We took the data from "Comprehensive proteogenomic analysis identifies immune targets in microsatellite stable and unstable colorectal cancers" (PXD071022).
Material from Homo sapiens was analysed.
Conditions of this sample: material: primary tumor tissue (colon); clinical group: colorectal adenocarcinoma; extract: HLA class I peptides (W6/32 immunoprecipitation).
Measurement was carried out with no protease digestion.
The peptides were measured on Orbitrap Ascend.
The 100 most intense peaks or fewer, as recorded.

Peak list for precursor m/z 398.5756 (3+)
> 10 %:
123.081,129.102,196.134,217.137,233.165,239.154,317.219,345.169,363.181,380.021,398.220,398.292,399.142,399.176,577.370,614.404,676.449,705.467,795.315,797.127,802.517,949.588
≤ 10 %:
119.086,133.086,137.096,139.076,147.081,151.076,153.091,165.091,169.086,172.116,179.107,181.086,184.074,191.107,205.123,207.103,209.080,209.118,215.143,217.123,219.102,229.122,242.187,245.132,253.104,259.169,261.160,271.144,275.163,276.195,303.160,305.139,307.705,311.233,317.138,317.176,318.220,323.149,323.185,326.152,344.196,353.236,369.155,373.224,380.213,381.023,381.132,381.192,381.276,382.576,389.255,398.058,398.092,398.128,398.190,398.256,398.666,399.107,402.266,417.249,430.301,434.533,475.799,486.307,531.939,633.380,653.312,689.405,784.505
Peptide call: MLFPKFLKGL
Reliability: 0.99
Calculated monoisotopic mass: 1192.7042 Da
Explained intensity: 28%
Backbone bonds with an ion: 6 of 9
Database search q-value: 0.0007
Order taken from the database: M1-L2, K8-L10
Explained peaks: [(217.137, "a(2)"), (245.132, "b(2)"), (317.219, "y(3)"), (318.220, "y(3)+i"), (353.236, "y(6)^2"), (373.224, "int FPK"), (389.255, "int KFL"), (430.301, "y(4)"), (486.307, "int LFPK"), (577.370, "y(5)"), (614.404, "int PKFLK"), (705.467, "y(6)"), (802.517, "y(7)"), (949.588, "y(8)")]